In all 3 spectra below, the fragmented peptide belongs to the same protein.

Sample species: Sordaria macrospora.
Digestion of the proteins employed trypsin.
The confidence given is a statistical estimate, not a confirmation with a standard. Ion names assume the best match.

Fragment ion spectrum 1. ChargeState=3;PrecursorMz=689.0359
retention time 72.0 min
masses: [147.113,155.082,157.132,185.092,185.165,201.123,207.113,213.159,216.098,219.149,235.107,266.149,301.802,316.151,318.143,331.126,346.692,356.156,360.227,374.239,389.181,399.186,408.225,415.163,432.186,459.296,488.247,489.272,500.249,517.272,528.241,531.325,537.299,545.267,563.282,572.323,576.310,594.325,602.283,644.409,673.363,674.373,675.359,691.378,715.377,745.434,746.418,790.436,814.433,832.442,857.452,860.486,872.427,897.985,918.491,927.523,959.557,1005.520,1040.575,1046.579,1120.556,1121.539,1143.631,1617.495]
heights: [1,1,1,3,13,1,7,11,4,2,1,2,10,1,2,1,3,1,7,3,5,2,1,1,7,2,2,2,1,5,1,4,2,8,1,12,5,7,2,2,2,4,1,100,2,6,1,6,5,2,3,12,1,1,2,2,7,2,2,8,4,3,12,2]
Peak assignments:
- 691.378: y6
- 185.165: a2
- 213.159: b2
- 545.267: int PGYNL
- 594.325: y5
- 360.227: b3
- 432.186: int PGYN
- 745.434: b7
- 790.436: y7
- 814.433: b8-H2O
- 1120.556: y11
- 216.098: int SQ
- 374.239: y3
- 459.296: b4
- 918.491: y9
- 537.299: y4
- 318.143: int PGY
- 832.442: b8
- 1005.520: y10
- 927.523: b9-H2O
- 147.113: y1
- 155.082: int PG
- 331.126: int DSGA
- 316.151: int SID
- 201.123: int SI
Candidate: VLFVSQASIDSGAVPGYNLK - 99%

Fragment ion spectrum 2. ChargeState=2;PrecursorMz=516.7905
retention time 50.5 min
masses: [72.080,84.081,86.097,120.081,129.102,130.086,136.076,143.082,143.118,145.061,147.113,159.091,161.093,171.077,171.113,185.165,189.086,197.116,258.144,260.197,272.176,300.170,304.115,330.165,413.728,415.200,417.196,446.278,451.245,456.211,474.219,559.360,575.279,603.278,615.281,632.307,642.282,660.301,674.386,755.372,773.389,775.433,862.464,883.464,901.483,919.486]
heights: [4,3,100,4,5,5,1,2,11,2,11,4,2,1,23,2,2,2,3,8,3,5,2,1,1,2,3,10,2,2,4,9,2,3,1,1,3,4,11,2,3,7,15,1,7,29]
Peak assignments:
- 86.097: L/I immonium
- 919.486: y8
- 171.113: b2
- 862.464: y7
- 147.113: y1
- 143.118: a2
- 674.386: y5
- 446.278: y3
- 559.360: y4
- 260.197: y2
- 901.483: y8-H2O
- 775.433: y6
- 129.102: y1-H2O
- 130.086: y1-NH3
- 300.170: int LW
- 159.091: W immonium
- 474.219: b5
- 417.196: int STDL
- 84.081: K-NH3 immonium
- 258.144: b3
- 773.389: b7
- 272.176: int LW-CO
- 456.211: b5-H2O
- 415.200: int DLW
- 755.372: b7-H2O
- 304.115: int STD
- 145.061: int GS
- 161.093: int ST-CO
- 451.245: y8-H2O++
- 189.086: int ST
- 330.165: int TDL
- 171.077: int ST-H2O
Candidate: LGSTDLWIK - 99%

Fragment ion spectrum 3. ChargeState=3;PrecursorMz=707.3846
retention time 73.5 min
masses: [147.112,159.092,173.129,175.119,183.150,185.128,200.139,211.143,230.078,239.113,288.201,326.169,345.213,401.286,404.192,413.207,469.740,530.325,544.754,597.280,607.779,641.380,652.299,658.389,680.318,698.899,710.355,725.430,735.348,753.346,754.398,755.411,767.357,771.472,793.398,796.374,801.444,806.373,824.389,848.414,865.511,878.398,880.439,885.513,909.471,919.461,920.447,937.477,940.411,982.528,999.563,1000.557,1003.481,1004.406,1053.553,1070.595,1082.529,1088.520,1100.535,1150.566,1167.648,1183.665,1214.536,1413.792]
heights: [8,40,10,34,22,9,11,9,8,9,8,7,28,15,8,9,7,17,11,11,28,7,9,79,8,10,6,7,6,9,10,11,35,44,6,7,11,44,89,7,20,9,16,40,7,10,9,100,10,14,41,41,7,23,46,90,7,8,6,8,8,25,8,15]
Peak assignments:
- 937.477: b9
- 1070.595: y9
- 824.389: b8
- 658.389: y5
- 1053.553: y9-NH3
- 771.472: y6
- 806.373: b8-H2O
- 999.563: y8
- 885.513: y7
- 175.119: y1
- 1183.665: y10
- 530.325: y4
- 401.286: y3
- 982.528: y8-NH3
- 200.139: a2
- 919.461: b9-H2O
- 652.299: b6
- 185.128: int AL
- 920.447: b9-NH3
- 753.346: b7
- 404.192: b8-NH3++
- 288.201: y2
- 735.348: b7-H2O
Candidate: LNHSEATALIANNLQELIR - 99%

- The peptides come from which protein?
  Urease (SMACR_02858, A0A8S8ZTU4).

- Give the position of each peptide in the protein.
  LNHSEATALIANNLQELIR (30-48), LGSTDLWIK (294-302), VLFVSQASIDSGAVPGYNLK (777-796).

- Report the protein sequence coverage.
  A total of 48 of 855 residues (6%).